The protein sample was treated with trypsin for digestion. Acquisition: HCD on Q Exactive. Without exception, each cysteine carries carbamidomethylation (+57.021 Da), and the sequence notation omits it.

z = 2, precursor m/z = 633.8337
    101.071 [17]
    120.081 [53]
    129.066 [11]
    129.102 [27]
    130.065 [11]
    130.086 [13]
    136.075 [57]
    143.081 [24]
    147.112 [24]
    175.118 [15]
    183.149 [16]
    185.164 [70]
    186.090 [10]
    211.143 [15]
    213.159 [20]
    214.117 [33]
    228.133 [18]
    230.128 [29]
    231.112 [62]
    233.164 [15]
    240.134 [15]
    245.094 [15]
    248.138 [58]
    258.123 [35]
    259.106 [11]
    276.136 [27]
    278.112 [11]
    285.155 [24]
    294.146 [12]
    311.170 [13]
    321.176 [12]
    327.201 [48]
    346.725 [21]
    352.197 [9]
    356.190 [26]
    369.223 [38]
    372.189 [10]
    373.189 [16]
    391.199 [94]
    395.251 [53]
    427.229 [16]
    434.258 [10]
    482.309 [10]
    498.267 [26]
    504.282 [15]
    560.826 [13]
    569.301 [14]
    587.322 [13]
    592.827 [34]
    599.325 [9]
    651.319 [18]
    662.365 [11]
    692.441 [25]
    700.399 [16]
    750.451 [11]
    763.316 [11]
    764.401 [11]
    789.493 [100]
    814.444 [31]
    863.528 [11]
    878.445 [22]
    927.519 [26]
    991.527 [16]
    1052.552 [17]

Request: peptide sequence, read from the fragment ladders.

Precursor record: m/z 633.8337 | charge 2+ | neutral mass 1265.653 Da.

y ions read from the C-terminal end; the starting point is water plus a proton (19.018):
y1 147.112: +128.094 = K
y2 294.146: +147.034 = M(+15.99)
y3 391.199: +97.053 = P
y4 504.282: +113.083 = L/I
y5 651.319: +147.037 = M(+15.99)
y6 764.401: +113.082 = L/I
y7 878.445: +114.044 = N
y8 991.527: +113.082 = L/I
What is left from the last y ion to MH+: 275.13 = a gap that fits F + Q, or K + M(+15.99) (order open)

Sequence with mass gaps: <275.13>LNLM[+15.9949]LPM[+15.9949]K. Any L could be I.

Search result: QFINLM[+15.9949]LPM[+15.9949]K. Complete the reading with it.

Gap 275.13 -> QF (275.127)
Peptide mass: 1265.651 Da (calculated).

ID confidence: high
What each peak is: 101.071 a1; 120.081 Imm-F; 129.102 y1-H2O; 130.086 y1-NH3; 147.112 y1; 248.138 a2; 258.123 b2-H2O; 259.106 b2-NH3; 276.136 b2; 294.146 y2; 327.201 y3-CH4SO; 372.189 b3-NH3; 373.189 y3-H2O; 391.199 y3; 504.282 y4; 587.322 y5-CH4SO; 651.319 y5; 700.399 y6-CH4SO; 764.401 y6; 814.444 y7-CH4SO; 878.445 y7; 991.527 y8
Probable second peptide in the scan: AAAAAAAAAASGAAIPPLIPPR (3+, m/z 633.70): 143.081 b2; 175.118 y1; 214.117 b3; 285.155 b4; 356.190 b5; 369.223 y3; 427.229 b6; 482.309 y4; 498.267 b7; 569.301 b8; 692.441 y6; 789.493 y7